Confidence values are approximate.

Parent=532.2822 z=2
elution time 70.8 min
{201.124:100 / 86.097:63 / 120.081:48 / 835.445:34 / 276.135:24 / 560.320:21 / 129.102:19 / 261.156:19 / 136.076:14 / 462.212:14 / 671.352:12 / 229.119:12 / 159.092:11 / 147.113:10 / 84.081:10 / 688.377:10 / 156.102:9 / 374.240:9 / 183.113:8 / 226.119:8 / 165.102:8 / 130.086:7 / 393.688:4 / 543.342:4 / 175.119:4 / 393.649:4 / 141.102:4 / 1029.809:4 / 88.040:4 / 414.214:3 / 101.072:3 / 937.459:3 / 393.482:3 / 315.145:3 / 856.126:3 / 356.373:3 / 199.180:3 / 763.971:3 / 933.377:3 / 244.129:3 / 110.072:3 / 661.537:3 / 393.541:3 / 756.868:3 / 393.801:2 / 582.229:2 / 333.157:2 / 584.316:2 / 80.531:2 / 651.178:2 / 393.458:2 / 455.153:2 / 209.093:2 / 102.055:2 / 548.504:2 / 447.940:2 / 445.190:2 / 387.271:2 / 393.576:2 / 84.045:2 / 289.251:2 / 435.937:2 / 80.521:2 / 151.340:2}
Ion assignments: y1 +K 147.113 | y2 +N 261.156 | y3 +L 374.240 | y4 +W 560.320 | y5 +Q 688.377 | y6 +F 835.445 | b2 +DI 229.119 | y1-18 129.102 | y1-17 130.086 | y2-17 244.129 | y5-17 671.352 | a1 88.040 | a2 201.124 | internal FQ 276.135 | internal QW 315.145 | internal WLN 414.214 | internal FQW 462.212 | imm(Q-17) 84.045 | imm(K-17) 84.081 | imm(L/I) 86.097 | imm(Q) 101.072 | imm(F) 120.081 | imm(W) 159.092
Peptide call: DIFQWLNK 99%
Chemical formula: C51H74N12O13 | Monoisotopic mass: 1062.5498 Da | Error: +0.0 ppm | Bond coverage: 6 of 7 | Precursor neutral mass: 1062.550 Da

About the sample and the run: Sample conditions: organism: Treponema phagedenis; material: cell pellet. Enzyme: trypsin. Spectrometer: Q Exactive.